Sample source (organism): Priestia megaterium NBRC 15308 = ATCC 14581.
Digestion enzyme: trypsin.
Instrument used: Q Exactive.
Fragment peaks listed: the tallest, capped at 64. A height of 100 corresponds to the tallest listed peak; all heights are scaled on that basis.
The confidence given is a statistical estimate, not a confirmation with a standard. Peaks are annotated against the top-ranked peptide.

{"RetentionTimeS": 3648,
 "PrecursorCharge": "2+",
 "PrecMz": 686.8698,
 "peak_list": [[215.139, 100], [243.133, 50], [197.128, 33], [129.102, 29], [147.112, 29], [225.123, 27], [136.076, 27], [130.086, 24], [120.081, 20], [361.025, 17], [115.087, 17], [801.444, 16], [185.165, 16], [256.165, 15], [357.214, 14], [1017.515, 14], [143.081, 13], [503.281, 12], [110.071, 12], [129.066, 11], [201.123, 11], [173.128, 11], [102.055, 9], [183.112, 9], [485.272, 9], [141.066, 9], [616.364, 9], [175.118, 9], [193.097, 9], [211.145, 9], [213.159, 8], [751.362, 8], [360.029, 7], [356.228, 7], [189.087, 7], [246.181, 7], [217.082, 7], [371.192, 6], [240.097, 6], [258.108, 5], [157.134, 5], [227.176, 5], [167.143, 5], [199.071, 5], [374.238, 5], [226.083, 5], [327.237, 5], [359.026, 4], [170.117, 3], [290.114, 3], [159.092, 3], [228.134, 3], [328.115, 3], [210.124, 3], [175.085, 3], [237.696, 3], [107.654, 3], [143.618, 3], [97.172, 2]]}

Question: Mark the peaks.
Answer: 147.112 -> y1, 246.181 -> y2, 374.238 -> y3, 503.281 -> y4, 616.364 -> y5, 801.444 -> y7, 1017.515 -> y9, 243.133 -> b2, 129.102 -> y1-H2O, 130.086 -> y1-NH3, 356.228 -> y3-H2O, 357.214 -> y3-NH3, 485.272 -> y4-H2O, 225.123 -> b2-H2O, 102.055 -> a1, 215.139 -> a2, 173.128 -> internal IS-CO, 183.112 -> internal IS-H2O, 189.087 -> internal SE-CO, 199.071 -> internal SE-H2O, 201.123 -> internal IS, 217.082 -> internal SE, 227.176 -> internal LI, 228.134 -> internal QV, 240.097 -> internal EQ-H2O, 258.108 -> internal EQ, 371.192 -> internal LEQ

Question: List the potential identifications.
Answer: ELISENALEQVK [0.99]

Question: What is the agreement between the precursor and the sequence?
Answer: We calculate m/z 686.8696, so the error is +0.4 ppm.

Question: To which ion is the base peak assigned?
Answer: The peak at m/z 215.139 comes from a2, that is, the first 2 residues (EL), charge 1+, minus CO.

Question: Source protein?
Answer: Adapter protein MecA (mecA, A0A0B6ARY7), residues 209 to 220.

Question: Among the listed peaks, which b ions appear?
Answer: b2.